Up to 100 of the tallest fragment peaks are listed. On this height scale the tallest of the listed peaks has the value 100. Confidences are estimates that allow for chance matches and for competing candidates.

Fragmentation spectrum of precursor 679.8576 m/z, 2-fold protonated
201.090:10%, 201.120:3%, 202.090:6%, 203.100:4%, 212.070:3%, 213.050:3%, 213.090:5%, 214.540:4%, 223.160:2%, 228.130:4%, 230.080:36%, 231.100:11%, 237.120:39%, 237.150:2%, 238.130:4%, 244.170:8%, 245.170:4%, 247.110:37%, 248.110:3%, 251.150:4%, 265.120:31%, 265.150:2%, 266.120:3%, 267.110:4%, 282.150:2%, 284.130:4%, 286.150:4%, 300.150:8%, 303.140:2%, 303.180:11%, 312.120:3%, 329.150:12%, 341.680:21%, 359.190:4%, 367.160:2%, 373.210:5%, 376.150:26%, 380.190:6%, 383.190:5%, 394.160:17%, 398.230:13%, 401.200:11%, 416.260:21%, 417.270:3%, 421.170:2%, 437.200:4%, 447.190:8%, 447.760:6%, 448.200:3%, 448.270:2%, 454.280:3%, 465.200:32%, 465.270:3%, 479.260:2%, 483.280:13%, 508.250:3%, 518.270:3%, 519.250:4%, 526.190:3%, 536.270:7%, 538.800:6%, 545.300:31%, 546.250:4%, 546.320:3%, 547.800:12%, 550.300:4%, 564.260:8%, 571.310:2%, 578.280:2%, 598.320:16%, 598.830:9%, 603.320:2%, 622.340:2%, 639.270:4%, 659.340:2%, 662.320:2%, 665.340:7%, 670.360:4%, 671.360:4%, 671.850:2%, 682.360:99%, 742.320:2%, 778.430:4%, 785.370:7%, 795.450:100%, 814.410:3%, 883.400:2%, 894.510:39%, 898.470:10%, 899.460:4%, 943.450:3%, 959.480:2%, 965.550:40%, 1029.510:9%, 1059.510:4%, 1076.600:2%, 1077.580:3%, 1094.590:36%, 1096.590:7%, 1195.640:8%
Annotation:
303.180	y2
416.260	y3
545.300	y4
682.360	y5
341.680	y5^2+
795.450	y6
398.230	y6^2+
894.510	y7
447.760	y7^2+
965.550	y8
483.280	y8^2+
1094.590	y9
547.800	y9^2+
1195.640	y10
598.320	y10^2+
265.120	b2
394.160	b3
465.200	b4
564.260	b5
814.410	b7
943.450	b8
286.150	y2-17
665.340	y5-17
778.430	y6-17
1076.600	y9-18
1077.580	y9-17
538.800	y9-18^2+
247.110	b2-18
376.150	b3-18
447.190	b4-18
546.250	b5-18
659.340	b6-18
237.120	a2
437.200	a4
536.270	a5
251.150	internal IH
267.110	internal HE
380.190	internal IHE
401.200	internal TEAV
479.260	internal VIHE
508.250	internal HEIQ
Suggested sequence: YTEAVIHEIQR
Chance of being right: 99%
Also possible: -
Modified residues: none
Molecular formula: C60H95N17O19
Calculated mass: 1357.6990 Da
Error: +1.2 ppm
Backbone bonds with an ion: 9 of 10
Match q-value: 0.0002
Cleavage: one end was not made by the enzyme

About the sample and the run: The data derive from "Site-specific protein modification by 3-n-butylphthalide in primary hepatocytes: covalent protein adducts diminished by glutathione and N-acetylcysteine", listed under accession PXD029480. The biological source of the sample is Rattus norvegicus. Proteolysis: trypsin. Instrument = Q Exactive HF-X.